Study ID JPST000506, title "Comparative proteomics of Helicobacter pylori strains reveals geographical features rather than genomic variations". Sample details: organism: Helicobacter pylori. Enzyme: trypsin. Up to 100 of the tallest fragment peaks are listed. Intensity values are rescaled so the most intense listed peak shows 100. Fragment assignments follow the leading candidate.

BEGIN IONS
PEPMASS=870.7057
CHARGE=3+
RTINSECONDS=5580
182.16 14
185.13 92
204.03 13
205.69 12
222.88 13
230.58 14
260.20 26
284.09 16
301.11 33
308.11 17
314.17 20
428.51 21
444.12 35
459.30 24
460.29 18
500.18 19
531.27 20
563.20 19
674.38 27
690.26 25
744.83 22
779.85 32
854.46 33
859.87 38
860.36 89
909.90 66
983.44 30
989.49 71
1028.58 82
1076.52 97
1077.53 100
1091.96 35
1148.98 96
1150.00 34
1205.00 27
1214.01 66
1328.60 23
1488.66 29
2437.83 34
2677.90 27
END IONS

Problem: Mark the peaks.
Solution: y10 iso1 = 1077.53 | y10 = 1076.52 | y20²⁺ = 1148.98 | b2 = 185.13 | y15²⁺ = 860.36 | y9 = 989.49 | y16²⁺ = 909.90 | y19²⁺ = 1091.96 | internal-ENG = 301.11 | y17²⁺ = 983.44 | y13 = 1488.66 | y21-NH3²⁺ = 1205.00 | y6 = 674.38 | y2 = 260.20 | y4 = 459.30 | y12 = 1328.60 | y13²⁺ = 744.83 | b3 = 314.17 | internal-C(cam)F = 308.11

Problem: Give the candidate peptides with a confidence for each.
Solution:
1. ALENGC(cam)FVC(cam)AC(cam)N(deam)HSGEETNAQLK, probability 95%

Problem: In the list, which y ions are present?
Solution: y2, y4, y6, y9, y10, y12, y13, y15, y16, y17, y19 and y20.